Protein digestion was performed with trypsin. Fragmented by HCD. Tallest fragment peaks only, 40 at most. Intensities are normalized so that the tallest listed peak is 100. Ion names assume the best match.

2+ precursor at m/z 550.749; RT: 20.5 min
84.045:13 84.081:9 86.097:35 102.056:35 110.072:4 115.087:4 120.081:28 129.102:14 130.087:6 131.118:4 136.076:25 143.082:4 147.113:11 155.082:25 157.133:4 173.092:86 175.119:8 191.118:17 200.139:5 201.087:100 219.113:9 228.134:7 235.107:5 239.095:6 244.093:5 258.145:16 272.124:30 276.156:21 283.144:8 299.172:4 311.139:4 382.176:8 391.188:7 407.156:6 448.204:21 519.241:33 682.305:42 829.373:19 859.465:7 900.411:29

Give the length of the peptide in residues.
Residues: 10.

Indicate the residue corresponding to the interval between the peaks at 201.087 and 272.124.
The two peaks differ by 71.037; this matches alanine (A), residue mass 71.037.

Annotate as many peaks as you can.
201.09: b_2+, 173.09: a_2+, 682.31: y_6+, 102.06: imm E, 519.24: y_5+, 272.12: b_3+, 900.41: y_8+, 120.08: imm F, 136.08: imm Y, 276.16: y_2+, 448.20: y_4+, 829.37: y_7+, 191.12: int AF-CO, 258.15: y_2-H2O+, 129.10: y_1-H2O+, 84.05: imm E-H2O, 147.11: y_1+, 84.08: imm K-NH3, 219.11: int AF, 283.14: int FY-CO, 382.18: int AFY, 407.16: int YAGD, 130.09: y_1-NH3+, 235.11: int YA, 244.09: int AGD, 311.14: int FY

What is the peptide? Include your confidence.
AEAFYAGDEK (0.99)

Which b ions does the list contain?
b2 and b3.